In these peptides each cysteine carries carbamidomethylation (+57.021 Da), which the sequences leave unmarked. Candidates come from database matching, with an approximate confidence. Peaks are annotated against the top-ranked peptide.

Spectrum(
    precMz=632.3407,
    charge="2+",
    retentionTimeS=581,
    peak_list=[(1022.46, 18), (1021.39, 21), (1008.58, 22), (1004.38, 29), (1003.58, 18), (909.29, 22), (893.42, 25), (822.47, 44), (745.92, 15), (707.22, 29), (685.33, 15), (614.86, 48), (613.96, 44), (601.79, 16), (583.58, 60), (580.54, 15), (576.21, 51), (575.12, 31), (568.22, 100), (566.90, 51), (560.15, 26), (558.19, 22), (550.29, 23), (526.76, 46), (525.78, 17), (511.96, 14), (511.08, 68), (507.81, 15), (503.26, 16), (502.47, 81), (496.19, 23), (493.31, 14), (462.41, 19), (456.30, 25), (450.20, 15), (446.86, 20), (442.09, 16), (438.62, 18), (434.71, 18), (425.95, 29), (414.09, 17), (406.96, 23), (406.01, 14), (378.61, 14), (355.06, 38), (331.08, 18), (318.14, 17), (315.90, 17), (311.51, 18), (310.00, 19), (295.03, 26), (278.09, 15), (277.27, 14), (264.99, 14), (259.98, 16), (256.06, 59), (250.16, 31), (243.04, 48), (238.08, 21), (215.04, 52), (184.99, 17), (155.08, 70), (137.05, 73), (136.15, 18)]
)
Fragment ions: y1 +K(+8.01) = 155.08; y2 +T = 256.06; y3 +V = 355.06; y4 +T = 456.30; y6 +K(+8.01)D = 707.22; y7 +D = 822.47; y8 +A = 893.42; y9 +Q = 1021.39; y9++ = 511.08; y10++ +E = 576.21; b2 +LE = 243.04; b4 +QA = 442.09; b8 = 909.29; b9 +V = 1008.58; y1-H2O = 137.05; y2-H2O = 238.08; a2 = 215.04; a4 = 414.09
Possible peptides: {"LEQADK(+8.01)DTVTK(+8.01)": "firm"}
Formula: C40[13C]12H90N10[15N]4O21; Monoisotopic mass: 1262.6689 Da; Backbone bonds with an ion: 9 of 10; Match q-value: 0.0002; Protein match: Heat shock protein SSA1 (SSA1, P10591); Residues: 557-567; Taxon: Saccharomyces cerevisiae

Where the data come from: The sample was sourced from Saccharomyces cerevisiae. Sample conditions: material: chromatin fraction. The protein sample was treated with trypsin for digestion. MS instrument: Orbitrap Fusion | fragmentation: HCD. Fragment m/z values are accurate only to about 0.5.